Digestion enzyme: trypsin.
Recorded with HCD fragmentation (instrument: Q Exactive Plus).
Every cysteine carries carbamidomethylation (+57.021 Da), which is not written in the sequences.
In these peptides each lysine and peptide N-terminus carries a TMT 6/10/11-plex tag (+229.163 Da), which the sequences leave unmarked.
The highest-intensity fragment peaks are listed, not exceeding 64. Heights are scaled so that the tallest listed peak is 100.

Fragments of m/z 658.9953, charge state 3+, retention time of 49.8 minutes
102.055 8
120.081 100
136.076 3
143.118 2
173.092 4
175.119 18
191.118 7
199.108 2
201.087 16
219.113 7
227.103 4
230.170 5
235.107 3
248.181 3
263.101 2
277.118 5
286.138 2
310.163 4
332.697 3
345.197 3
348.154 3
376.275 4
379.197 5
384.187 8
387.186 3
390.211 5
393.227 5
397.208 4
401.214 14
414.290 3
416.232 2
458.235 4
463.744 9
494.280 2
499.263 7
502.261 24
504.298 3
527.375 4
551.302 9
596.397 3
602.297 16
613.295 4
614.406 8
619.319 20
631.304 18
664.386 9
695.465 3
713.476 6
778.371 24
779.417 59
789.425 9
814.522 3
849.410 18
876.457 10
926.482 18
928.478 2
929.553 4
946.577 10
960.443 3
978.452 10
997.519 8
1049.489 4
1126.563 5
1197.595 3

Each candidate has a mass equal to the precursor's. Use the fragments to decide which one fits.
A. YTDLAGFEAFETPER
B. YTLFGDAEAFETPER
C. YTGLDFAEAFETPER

Chosen: C (YTGLDFAEAFETPER). Number of matched b and y ions: 12 for A, 14 for B and 16 for C.

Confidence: 99%
Peaks accounted for: {"imm(E)": 102.06, "imm(F)": 120.08, "imm(Y)": 136.08, "AE-28 internal": 173.09, "y1": 175.12, "FA-28 internal": 191.12, "TP internal": 199.11, "AE internal": 201.09, "FA internal": 219.11, "PE internal": 227.10, "whole tag": 230.17, "DF-28 internal": 235.11, "DF internal": 263.10, "FE internal": 277.12, "GLD internal": 286.14, "FAE internal": 348.15, "y3-17": 384.19, "TGLD internal": 387.19, "y3": 401.21, "b2": 494.28, "y4": 502.26, "b3": 551.30, "y5-18": 613.30, "y5": 631.30, "b4": 664.39, "y6": 778.37, "b5": 779.42, "y7": 849.41, "b6": 926.48, "y8-18": 960.44, "y8": 978.45, "b7": 997.52, "y9": 1049.49, "b8": 1126.56, "b9": 1197.60}